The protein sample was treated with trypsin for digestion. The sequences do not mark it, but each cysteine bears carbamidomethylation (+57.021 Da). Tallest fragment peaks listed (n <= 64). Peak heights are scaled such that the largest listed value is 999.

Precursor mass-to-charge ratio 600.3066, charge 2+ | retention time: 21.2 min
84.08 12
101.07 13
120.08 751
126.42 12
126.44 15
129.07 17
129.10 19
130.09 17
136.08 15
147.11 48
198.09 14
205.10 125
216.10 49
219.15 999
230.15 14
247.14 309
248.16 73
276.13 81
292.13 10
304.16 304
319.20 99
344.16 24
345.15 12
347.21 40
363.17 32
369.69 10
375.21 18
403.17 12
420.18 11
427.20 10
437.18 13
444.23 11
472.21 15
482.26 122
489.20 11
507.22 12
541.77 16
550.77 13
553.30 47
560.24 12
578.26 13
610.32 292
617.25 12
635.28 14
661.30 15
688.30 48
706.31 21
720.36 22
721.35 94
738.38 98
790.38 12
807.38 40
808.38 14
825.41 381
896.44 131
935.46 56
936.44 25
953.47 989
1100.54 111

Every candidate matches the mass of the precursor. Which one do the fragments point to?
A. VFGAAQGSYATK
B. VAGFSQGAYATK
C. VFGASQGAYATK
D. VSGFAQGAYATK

The peptide is VFGASQGAYATK (C). How many b and y ions does each candidate match? 12 for A, 12 for B, 16 for C and 10 for D.

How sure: almost certain
Ions assigned:
ion	m/z
imm. K-NH3	84.08
imm. Q	101.07
imm. F	120.08
internal-GA	129.07
y1-H2O	129.10
y1-NH3	130.09
imm. Y	136.08
y1	147.11
internal-SQ-H2O	198.09
internal-FG	205.10
internal-SQ	216.10
a2	219.15
y2-H2O	230.15
b2	247.14
y2	248.16
internal-FGA	276.13
internal-GAY	292.13
b3	304.16
y3	319.20
internal-GASQ	344.16
a4	347.21
internal-FGAS	363.17
y7^2	369.69
b4	375.21
b5-H2O	444.23
y4	482.26
y11-H2O^2	541.77
y11^2	550.77
y5	553.30
y6	610.32
y7-H2O	720.36
y7-NH3	721.35
y7	738.38
y8-NH3	808.38
y8	825.41
y9	896.44
y10-H2O	935.46
y10-NH3	936.44
y10	953.47
y11	1100.54